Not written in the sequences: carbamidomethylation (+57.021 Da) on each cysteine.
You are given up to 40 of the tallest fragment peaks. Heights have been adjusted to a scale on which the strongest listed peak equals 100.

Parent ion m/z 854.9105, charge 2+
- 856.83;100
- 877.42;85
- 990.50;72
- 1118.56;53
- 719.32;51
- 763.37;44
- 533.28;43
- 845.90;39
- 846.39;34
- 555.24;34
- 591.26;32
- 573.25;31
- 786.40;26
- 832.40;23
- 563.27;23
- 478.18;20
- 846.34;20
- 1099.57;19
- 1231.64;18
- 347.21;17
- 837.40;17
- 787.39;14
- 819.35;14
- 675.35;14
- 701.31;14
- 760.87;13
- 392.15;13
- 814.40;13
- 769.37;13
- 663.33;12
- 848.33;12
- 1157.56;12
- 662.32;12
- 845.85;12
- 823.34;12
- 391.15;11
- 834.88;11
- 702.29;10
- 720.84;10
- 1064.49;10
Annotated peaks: y3 (347.21); b4 (391.15); b5 (478.18); y4 (533.28); a6 (563.27); b6-H2O (573.25); b6 (591.26); y5 (662.32); b7-H2O (701.31); b7-NH3 (702.29); b7 (719.32); y13 2+ (760.87); y6 (763.37); b8 (832.40); parent-H2O 2+ (845.90); parent-NH3 2+ (846.39); y7 (877.42); y8 (990.50); y9 (1118.56); y10 (1231.64)
Candidate: TSSDSLQLNTEWTAR
Reliability: 99%
Mods: none; Elemental formula: C71H113N21O28; Monoisotopic mass: 1707.8064 Da; Precursor mass error: +0.0 ppm; Intensity explained: 63%; Bond coverage: 10 of 14; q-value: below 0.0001; Measured neutral mass: 1707.806 Da

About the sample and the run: The analysed material came from Adineta vaga. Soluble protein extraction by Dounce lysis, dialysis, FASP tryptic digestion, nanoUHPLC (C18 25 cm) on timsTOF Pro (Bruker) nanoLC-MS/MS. Sample details: material: whole animal soluble protein extract. Peptides were produced with trypsin as the protease. The spectra were recorded on timsTOF Pro.